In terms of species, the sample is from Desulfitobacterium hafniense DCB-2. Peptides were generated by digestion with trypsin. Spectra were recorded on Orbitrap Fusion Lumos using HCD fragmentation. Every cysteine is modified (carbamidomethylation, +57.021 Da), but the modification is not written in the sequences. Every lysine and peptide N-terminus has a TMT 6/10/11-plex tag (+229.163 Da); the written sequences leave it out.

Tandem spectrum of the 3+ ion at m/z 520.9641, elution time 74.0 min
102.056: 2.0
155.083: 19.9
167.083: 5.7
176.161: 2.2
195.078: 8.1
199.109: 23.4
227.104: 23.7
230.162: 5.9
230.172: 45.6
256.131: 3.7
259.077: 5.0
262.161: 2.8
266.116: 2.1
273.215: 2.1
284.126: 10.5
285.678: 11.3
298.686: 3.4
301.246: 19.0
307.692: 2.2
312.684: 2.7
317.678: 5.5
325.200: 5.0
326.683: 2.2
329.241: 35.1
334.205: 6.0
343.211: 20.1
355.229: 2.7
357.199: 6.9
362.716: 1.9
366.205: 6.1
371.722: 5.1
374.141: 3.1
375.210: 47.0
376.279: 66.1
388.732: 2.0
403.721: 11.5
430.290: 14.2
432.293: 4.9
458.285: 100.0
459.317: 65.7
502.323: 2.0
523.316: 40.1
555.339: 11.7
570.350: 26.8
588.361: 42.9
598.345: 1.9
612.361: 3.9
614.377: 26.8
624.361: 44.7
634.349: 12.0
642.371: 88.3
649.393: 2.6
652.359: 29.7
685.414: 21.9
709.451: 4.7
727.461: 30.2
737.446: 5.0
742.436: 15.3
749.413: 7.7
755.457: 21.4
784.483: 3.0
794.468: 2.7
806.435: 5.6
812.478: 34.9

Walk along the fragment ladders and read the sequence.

Converting the precursor at m/z 520.9641 (3+) to neutral mass gives 1559.870 Da.

y series from the C-terminal end, starting value H2O + H+ (19.018):
y1 376.279: +357.261 = K(+229.16)
y2 523.316: +147.037 = M(+15.99)
y3 652.359: +129.043 = E
y4 749.413: +97.054 = P
y5 806.435: +57.022 = G
What remains between the final y ion and the whole peptide (MH+)? 754.44 = a gap of unknown composition

b series from the N-terminal end, starting value H+ (1.007):
b1 329.241: +328.234 = V with the terminal +229.16
b2 458.285: +129.044 = E
b3 555.339: +97.054 = P
b4 642.371: +87.032 = S
b5 755.457: +113.086 = L/I
b6 812.478: +57.021 = G

Calculated mass 1559.863 Da; matched peptide VEPSLGPEM[Oxidation]K. These steps cannot tell L from I.

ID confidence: secure
Peaks accounted for:
102.06	imm(E)
155.08	internal GP
199.11	internal EP-CO
227.10	internal EP
230.16	y2-CH4SO²⁺
230.17	intact tag
262.16	y2²⁺
266.12	internal GPE-H2O
284.13	internal GPE
301.25	a1
317.68	y3-H2O²⁺
326.68	y3²⁺
329.24	b1
343.21	y4-CH4SO²⁺
366.21	y4-H2O²⁺
371.72	y5-CH4SO²⁺
374.14	internal PEM[Oxidation]
375.21	y4²⁺
376.28	y1
403.72	y5²⁺
430.29	a2
458.29	b2
459.32	y2-CH4SO
523.32	y2
555.34	b3
588.36	y3-CH4SO
614.38	a4
624.36	b4-H2O
634.35	y3-H2O
642.37	b4
652.36	y3
685.41	y4-CH4SO
727.46	a5
737.45	b5-H2O
742.44	y5-CH4SO
749.41	y4
755.46	b5
784.48	a6
794.47	b6-H2O
806.44	y5
812.48	b6